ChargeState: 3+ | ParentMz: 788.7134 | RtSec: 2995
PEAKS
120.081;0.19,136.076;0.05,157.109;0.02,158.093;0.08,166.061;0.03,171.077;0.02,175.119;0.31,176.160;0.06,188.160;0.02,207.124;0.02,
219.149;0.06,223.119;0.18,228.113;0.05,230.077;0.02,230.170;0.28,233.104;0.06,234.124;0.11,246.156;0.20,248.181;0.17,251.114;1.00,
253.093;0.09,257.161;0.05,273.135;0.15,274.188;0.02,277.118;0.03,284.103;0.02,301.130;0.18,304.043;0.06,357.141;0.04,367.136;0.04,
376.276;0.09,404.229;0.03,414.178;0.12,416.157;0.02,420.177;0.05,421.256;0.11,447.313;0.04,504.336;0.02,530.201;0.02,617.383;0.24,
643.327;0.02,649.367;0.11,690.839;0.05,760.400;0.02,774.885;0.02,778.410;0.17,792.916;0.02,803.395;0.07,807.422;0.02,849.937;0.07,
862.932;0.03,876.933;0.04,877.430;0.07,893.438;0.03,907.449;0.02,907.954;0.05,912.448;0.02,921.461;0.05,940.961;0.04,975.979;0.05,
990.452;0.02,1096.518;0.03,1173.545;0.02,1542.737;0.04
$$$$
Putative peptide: (ac)-AHYHDNYGK(tmt)NDEVEFVR [near certain, 99%]
Elemental formula: C102[13C]4H151N28[15N]O33
Mass error: +2.1 ppm
Intensity explained: 65%
Backbone bonds with an ion: 11 of 16
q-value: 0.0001
Protein match: Uricase (Uox, P25688)
Protein positions: 2-18
Labelled peaks:
120.08 immonium F
136.08 immonium Y
157.11 y(1)-H2O+
158.09 y(1)-NH3+
175.12 y(1)+
223.12 a(2)+
230.08 DN internal
230.17 intact tag
233.10 b(2)-H2O+
251.11 b(2)+
253.09 HD internal
257.16 y(2)-NH3+
273.14 HY-CO internal
274.19 y(2)+
277.12 EF internal
301.13 HY internal
367.14 HDN internal
404.23 y(3)-NH3+
414.18 b(3)+
416.16 YHD internal
421.26 y(3)+
530.20 YHDN internal
649.37 y(5)+
760.40 y(6)-H2O+
778.41 y(6)+
792.92 y(11)++
849.94 y(12)++
893.44 y(7)+
907.45 y(13)++
975.98 y(14)++
990.45 y(8)-NH3+

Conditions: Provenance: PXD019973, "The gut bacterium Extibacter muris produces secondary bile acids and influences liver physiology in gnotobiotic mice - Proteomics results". The sample analysed here came from Mus musculus. Sample details: material: liver. Digestion: trypsin. The instrument was Q Exactive HF.